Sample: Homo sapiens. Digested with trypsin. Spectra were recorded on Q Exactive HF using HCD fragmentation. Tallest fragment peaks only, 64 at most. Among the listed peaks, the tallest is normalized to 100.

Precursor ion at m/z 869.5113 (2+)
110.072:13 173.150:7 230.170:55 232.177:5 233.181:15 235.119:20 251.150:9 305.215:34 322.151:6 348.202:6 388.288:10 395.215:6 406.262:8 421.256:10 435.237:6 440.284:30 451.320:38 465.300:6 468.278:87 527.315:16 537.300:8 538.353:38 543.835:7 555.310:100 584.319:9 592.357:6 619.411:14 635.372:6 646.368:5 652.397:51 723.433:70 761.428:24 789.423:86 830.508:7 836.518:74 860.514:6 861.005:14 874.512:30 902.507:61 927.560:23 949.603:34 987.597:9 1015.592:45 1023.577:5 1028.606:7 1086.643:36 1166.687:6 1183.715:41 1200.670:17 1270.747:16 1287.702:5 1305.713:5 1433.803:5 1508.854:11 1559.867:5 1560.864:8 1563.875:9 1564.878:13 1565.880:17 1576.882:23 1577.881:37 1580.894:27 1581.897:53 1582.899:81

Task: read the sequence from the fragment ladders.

Charge 2+ and m/z 869.5113 put the neutral mass of the precursor at 1737.008 Da.

We read the y series from the C-terminus, starting from water plus a proton (19.018):
y1 451.320: +432.302 = K(+304.21)
y2 538.353: +87.033 = S
y3 652.397: +114.044 = N
y4 723.433: +71.036 = A
y5 836.518: +113.085 = L/I
y6 949.603: +113.085 = L/I
y8 1183.715: +234.112 = perhaps A + Y, or F + S, or H + P (order unknown)
y9 1270.747: +87.032 = S
Going from the last y ion to the whole peptide (MH+): 467.27 = Y with the terminal +304.21

b series (read from the N-terminus; start 1.007, a proton):
b1 468.278: +467.271 = Y with the terminal +304.21
b2 555.310: +87.032 = S
b4 789.423: +234.113 = perhaps A + Y, or F + S, or H + P (order unknown)
b5 902.507: +113.084 = L/I
b6 1015.592: +113.085 = L/I
b8 1200.670: +185.078 = perhaps A + N, or G + Q (order unknown)
b9 1287.702: +87.032 = S
MH+ less water exceeds the last b ion by 432.30, corresponding to K(+304.21)

Reading, N- to C-terminus: [TMTpro]-YS[gap 234.113]LLANSK[TMTpro] (unresolved stretches are given as masses). Leu and Ile weigh the same, so both are written L.

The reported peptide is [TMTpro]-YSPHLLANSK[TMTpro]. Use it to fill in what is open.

PH weighs 234.112, for the gap of 234.113.
Peptide mass: 1737.007 Da (calculated).

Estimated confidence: almost certain, 99%
Fragment ions: 110.072 = immonium H | 235.119 = int. PH | 251.150 = int. HL | 305.215 = whole tag | 322.151 = int. SPH | 348.202 = int. PHL | 435.237 = int. SPHL | 440.284 = a1 | 451.320 = y1 | 468.278 = b1 | 527.315 = a2 | 537.300 = b2-H2O | 538.353 = y2 | 543.835 = y7^2+ | 555.310 = b2 | 592.357 = y8^2+ | 635.372 = y3-NH3 | 646.368 = int. PHLLAN | 652.397 = y3 | 723.433 = y4 | 761.428 = a4 | 789.423 = b4 | 836.518 = y5 | 860.514 = precursor-H2O^2+ | 861.005 = precursor-NH3^2+ | 874.512 = a5 | 902.507 = b5 | 949.603 = y6 | 987.597 = a6 | 1015.592 = b6 | 1166.687 = y8-NH3 | 1183.715 = y8 | 1200.670 = b8 | 1270.747 = y9 | 1287.702 = b9